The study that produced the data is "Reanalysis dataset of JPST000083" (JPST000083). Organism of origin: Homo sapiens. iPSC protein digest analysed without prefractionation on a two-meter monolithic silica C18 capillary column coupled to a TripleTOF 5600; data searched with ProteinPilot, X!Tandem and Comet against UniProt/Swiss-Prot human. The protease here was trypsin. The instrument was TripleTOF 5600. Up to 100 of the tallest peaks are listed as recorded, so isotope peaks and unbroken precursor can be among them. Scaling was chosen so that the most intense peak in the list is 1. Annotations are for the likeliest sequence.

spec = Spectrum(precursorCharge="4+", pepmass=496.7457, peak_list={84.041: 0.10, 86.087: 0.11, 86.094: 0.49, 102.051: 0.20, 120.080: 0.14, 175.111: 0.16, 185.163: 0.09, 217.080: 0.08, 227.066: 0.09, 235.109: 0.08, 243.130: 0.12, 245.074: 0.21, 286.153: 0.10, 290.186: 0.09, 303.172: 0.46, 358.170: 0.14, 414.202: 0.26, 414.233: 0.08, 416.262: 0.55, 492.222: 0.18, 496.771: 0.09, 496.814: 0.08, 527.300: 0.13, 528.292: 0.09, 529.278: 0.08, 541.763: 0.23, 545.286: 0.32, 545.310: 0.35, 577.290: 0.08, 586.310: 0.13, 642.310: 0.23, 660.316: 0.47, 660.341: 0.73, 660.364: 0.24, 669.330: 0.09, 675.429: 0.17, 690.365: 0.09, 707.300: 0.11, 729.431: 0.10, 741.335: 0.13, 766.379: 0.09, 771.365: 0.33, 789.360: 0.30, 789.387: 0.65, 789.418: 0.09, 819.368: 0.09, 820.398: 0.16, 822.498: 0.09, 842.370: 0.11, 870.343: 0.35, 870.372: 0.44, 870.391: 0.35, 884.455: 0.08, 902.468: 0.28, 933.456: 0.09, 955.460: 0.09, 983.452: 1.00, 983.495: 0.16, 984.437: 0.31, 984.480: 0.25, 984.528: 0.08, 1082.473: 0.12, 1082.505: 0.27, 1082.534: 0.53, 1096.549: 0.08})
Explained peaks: y_2 at 303.17; y_3 at 416.26; y_4 at 545.31; y_5 at 660.34; y_6 at 789.39; y_7 at 902.47; b_6 at 741.34; b_7 at 870.37; b_8 at 983.45; b_8 2+ at 492.22; b_9 at 1082.51; b_9 2+ at 541.76; y_2-NH3 at 286.15; y_4-H2O at 527.30; y_5-H2O at 642.31; y_6-H2O at 771.37; y_7-H2O at 884.46; a_7 at 842.37; a_8 at 955.46; imm L/I at 86.09
Rank 1: YIHPDDELVLEDELQR - 0.99
Theoretical neutral mass: 1982.9585 Da; Mass error: -2.4 ppm; Matched intensity: 49%; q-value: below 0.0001; Precursor neutral mass: 1982.954 Da; Order taken from the database: Y1-D6, Q15-R16